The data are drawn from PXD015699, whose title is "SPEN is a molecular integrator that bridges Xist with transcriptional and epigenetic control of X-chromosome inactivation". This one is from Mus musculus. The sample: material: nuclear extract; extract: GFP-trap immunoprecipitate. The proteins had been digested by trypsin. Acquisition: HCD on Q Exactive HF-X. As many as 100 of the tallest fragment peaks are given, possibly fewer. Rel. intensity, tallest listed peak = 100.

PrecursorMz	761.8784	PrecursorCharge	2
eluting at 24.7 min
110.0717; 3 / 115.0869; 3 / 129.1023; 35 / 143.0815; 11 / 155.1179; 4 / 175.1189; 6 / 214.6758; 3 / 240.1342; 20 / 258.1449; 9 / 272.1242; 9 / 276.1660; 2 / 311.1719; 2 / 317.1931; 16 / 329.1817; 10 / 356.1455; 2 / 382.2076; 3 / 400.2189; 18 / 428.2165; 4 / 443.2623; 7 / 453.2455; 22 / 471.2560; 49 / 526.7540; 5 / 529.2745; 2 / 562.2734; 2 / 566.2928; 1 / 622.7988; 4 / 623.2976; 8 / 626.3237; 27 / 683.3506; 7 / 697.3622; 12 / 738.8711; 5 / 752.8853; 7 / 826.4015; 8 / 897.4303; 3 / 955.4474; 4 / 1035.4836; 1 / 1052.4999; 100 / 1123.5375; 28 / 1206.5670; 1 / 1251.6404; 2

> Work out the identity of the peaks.
y(1): 175.1189
y(3): 317.1931
y(5): 529.2745
y(6): 626.3237
y(9): 955.4474
y(10): 1052.4999
y(10)^2: 526.7540
y(11): 1123.5375
y(11)^2: 562.2734
y(12): 1251.6404
b(2): 143.0815
b(3): 272.1242
b(4): 400.2189
b(5): 471.2560
b(8): 826.4015
b(9): 897.4303
b(12): 1206.5670
y(10)-17: 1035.4836
b(4)-18: 382.2076
b(5)-18: 453.2455
a(2): 115.0869
a(5): 443.2623
internal EK-18: 240.1342
internal EK: 258.1449
internal AEK-18: 311.1719
internal AEK: 329.1817
internal PEE: 356.1455

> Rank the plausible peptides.
  AAEKAPEEAPPDAAR, probability 0.99

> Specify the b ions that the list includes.
b2, b3, b4, b5, b8, b9 and b12.